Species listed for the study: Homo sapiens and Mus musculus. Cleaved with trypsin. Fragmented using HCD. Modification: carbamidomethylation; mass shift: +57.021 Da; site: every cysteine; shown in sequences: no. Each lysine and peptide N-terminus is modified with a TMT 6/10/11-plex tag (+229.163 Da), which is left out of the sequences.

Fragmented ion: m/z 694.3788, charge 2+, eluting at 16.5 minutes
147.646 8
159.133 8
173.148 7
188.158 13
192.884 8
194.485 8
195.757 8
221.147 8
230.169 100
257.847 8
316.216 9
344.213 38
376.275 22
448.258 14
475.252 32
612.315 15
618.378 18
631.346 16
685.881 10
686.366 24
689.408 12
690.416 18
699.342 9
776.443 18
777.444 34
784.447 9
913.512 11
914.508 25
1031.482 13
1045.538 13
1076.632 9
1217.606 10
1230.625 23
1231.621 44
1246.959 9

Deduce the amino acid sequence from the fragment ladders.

The neutral mass is 1386.743 Da for the 2+ precursor at m/z 694.3788.

y-ion series, C-terminus onward, starting at 19.018 (water plus a proton):
y1 376.275: +357.257 = K(+229.16)
y3 618.378: +242.103 = a gap consistent with N + Q
y4 689.408: +71.030 = A
y5 776.443: +87.035 = S
y6 913.512: +137.069 = H
Remainder from the last y ion to MH+: 474.24 = a gap consistent with M + N, after taking off the terminal +229.16

The b series is read from the N-terminus and starts from a proton (1.007):
b1 344.213: +343.206 = N with the terminal +229.16
b2 475.252: +131.039 = M
b3 612.315: +137.063 = H
b4 699.342: +87.027 = S

Result: NMHSA[gap 242.103]K, incomplete where a mass is shown.

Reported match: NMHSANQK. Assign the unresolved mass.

The gap of 242.103 is NQ, calculated 242.102.
Whole peptide: calculated 1386.744 Da, measured 1386.743.

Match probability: 0.99
Peaks accounted for: 230.169 cleaved tag, 344.213 b1, 475.252 b2, 376.275 y1, 618.378 y3, 776.443 y5, 612.315 b3, 448.258 y6-H2O++, 689.408 y4, 913.512 y6, 316.216 a1, 699.342 b4